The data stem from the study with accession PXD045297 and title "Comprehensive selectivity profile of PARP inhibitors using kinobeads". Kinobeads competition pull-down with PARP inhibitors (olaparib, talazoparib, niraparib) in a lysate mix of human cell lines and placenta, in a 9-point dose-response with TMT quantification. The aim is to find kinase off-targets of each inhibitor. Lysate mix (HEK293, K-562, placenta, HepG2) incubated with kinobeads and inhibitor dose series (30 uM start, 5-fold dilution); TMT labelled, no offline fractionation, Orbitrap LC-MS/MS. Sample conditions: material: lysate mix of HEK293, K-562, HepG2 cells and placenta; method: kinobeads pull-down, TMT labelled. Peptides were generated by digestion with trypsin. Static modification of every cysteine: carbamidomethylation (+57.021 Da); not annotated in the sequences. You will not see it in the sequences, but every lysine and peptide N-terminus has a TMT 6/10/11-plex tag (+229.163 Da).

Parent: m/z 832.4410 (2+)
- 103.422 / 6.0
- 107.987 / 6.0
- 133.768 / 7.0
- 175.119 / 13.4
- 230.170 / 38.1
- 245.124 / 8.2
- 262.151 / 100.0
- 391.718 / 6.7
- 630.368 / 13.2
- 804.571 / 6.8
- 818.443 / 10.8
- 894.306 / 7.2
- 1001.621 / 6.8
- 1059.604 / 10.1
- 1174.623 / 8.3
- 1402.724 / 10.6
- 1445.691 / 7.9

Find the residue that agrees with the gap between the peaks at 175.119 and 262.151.
The difference is 87.032, which corresponds to serine (S), residue mass 87.032.

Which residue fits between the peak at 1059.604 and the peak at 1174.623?
Observed 115.019, residue mass 115.027, matched to aspartate (D).

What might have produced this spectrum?
GTIETSLQDIDSR (99%)

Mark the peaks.
175.119 = y1 +R; 262.151 = y2 +S; 630.368 = b4; 818.443 = b6 +TS; 1059.604 = b8 +LQ; 1174.623 = b9 +D; 1402.724 = b11 +ID; 245.124 = y2-NH3; 230.170 = whole tag

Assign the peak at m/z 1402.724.
m/z 1402.724 is b11: the first 11 residues (GTIETSLQDID), charge 1+.